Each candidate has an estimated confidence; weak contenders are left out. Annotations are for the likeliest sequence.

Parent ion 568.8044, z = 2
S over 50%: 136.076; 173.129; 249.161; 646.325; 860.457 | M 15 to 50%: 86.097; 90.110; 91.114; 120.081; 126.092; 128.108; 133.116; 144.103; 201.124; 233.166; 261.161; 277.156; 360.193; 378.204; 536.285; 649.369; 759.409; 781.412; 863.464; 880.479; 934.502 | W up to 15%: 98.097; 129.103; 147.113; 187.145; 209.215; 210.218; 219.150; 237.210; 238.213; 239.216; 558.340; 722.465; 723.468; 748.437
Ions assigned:
147.113	y1
646.325	y5
759.409	y6
860.457	y7
277.156	b2
378.204	b3
129.103	y1-H2O
360.193	b3-H2O
249.161	a2
86.097	imm(L/I)
136.076	imm(Y)
Proposed peptide: YLTLPEC(cam)LK
Estimated probability: 99%
Formula: C52H85N11O15S | Neutral mass: 1135.594 Da

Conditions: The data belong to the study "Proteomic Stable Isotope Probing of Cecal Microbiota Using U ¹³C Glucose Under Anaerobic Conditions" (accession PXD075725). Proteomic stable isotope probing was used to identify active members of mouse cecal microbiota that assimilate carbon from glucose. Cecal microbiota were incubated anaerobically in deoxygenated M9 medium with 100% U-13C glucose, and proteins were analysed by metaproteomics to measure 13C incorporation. Sample details: organism: mouse cecal microbiota; treatment: 100% U-13C glucose labelling; medium: deoxygenated M9 medium with 0.3 g/L sodium thioglycolate; setting: anaerobic incubation. The proteins had been digested by trypsin. Recorded with HCD fragmentation (instrument: Orbitrap Fusion Lumos).